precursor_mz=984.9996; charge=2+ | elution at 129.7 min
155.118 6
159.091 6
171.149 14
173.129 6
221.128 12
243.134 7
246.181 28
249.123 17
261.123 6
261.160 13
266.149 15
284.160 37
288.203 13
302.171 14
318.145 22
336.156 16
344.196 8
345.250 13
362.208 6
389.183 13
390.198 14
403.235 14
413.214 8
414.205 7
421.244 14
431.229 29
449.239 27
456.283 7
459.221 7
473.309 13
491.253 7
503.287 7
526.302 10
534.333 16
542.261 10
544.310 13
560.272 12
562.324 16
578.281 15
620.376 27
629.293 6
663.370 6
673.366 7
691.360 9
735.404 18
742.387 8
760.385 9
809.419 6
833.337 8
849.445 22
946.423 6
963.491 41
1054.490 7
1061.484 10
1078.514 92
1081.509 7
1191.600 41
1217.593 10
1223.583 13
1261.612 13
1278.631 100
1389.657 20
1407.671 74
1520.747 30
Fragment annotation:
- 246.181: y2
- 345.250: y3
- 473.309: y4
- 620.376: y5
- 735.404: y6
- 849.445: y7
- 963.491: y8
- 1078.514: y9
- 1191.600: y10
- 1278.631: y11
- 1407.671: y12
- 1520.747: y13
- 302.171: b3
- 449.239: b4
- 562.324: b5
- 691.360: b6
- 456.283: y4-NH3
- 1061.484: y9-NH3
- 1261.612: y11-NH3
- 1389.657: y12-H2O
- 284.160: b3-H2O
- 431.229: b4-H2O
- 544.310: b5-H2O
- 760.385: b7-H2O
- 173.129: a2
- 421.244: a4
- 663.370: a6
- 221.128: internal TF-CO
- 243.134: internal LE
- 249.123: internal TF
- 261.160: internal FL
- 318.145: internal STF-H2O
- 336.156: internal STF
- 344.196: internal TFL-H2O
- 362.208: internal TFL
- 491.253: internal TFLE
First choice: LSTFLESLDNNDFQVVK (high, 99%)
PTMs: none; Formula: C88H137N21O30; Cleavages seen: 13 of 16; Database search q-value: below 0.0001; Neutral mass: 1967.985 Da; Order taken from the database: L1-T3, V16-K17

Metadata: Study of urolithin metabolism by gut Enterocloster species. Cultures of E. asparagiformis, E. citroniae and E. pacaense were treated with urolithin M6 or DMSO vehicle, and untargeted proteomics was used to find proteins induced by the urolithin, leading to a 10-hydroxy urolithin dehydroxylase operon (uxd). The sample: material: cell lysate; treatment: vehicle (DMSO); time: 4 h. Digestion of the proteins employed trypsin. Mass spectrometer used: Orbitrap Fusion.